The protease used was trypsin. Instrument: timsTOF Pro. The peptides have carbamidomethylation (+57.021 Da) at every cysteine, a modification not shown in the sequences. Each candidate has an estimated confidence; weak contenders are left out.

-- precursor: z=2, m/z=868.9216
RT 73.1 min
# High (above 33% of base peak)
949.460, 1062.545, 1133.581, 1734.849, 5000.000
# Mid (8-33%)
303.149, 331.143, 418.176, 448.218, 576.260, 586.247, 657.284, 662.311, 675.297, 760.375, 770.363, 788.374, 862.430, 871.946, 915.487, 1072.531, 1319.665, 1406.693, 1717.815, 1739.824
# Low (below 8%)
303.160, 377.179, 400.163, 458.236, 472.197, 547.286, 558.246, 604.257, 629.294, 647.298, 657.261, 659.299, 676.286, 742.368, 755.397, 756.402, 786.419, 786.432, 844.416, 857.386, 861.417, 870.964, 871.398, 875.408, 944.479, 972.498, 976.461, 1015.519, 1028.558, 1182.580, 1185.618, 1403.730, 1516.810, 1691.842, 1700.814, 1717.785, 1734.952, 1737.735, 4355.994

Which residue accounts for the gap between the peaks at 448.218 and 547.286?
Gap of 99.068 observed, consistent with residue mass 99.068 for valine (V).

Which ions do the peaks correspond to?
377.179 is y_3 +SDR, 448.218 is y_4 +A, 547.286 is y_5 +V, 662.311 is y_6 +D, 862.430 is y_8 +TV, 949.460 is y_9 +S, 1062.545 is y_10 +L, 1133.581 is y_11 +A, 1319.665 is y_12 +W, 1406.693 is y_13 +S, 331.143 is b_3 +CGI, 418.176 is b_4 +S, 604.257 is b_5 +W, 675.297 is b_6 +A, 788.374 is b_7 +L, 875.408 is b_8 +S, 976.461 is b_9 +T, 844.416 is y_8-H2O, 400.163 is b_4-H2O, 586.247 is b_5-H2O, 657.284 is b_6-H2O, 770.363 is b_7-H2O, 303.149 is a_3, 576.260 is a_5, 647.298 is a_6

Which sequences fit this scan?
{"CGISWALSTVDVASDR": "firm, 99%"}